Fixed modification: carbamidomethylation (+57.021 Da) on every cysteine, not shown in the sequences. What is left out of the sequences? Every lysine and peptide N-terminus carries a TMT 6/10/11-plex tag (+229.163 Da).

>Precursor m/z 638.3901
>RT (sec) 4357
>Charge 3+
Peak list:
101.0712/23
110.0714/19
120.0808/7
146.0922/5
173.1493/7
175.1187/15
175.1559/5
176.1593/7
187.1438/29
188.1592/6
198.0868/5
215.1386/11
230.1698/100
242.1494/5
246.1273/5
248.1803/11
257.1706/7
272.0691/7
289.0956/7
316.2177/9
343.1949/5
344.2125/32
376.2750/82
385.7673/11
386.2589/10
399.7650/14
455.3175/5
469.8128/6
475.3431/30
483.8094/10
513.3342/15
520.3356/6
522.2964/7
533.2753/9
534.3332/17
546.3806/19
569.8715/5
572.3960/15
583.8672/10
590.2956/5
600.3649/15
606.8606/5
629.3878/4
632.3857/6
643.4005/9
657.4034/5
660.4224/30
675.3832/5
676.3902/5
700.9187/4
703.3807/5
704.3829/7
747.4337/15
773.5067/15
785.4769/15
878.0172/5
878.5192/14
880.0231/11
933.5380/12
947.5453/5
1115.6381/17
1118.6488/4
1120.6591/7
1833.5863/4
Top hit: NPKPATVFSHK (near certain)
Formula: C80[13C]12H148N19[15N]3O21
Calculated mass: 1912.1503 Da
Precursor error: -1.0 ppm
Backbone bonds with an ion: 8 of 10
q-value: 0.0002
Taxon: Mus musculus
Measured neutral mass: 1912.148 Da
Order taken from the database: P2-K3, P4-A5
Peaks accounted for: 110.0714: imm(H) | 120.0808: imm(F) | 230.1698: intact tag | 257.1706: y2++ | 316.2177: a1 | 344.2125: b1 | 376.2750: y1 | 399.7650: b3++ | 483.8094: b5++ | 513.3342: y2 | 534.3332: b6++ | 583.8672: b7++ | 600.3649: y3 | 632.3857: prec-H2O+++ | 657.4034: b8++ | 700.9187: b9++ | 747.4337: y4 | 785.4769: y10++ | 947.5453: y6 | 1115.6381: y8

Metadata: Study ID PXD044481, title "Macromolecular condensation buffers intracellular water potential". The specimen is from Mus musculus. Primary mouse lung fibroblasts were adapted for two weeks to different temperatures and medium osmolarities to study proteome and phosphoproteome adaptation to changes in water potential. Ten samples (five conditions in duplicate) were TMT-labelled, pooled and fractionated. The sample: material: primary lung fibroblasts; tmt channels: control, hypoosmotic, hyperosmotic, low temperature, high temperature (duplicates) mixed in one run. Cleavage enzyme: trypsin. Fragmentation: HCD; instrument: Q Exactive.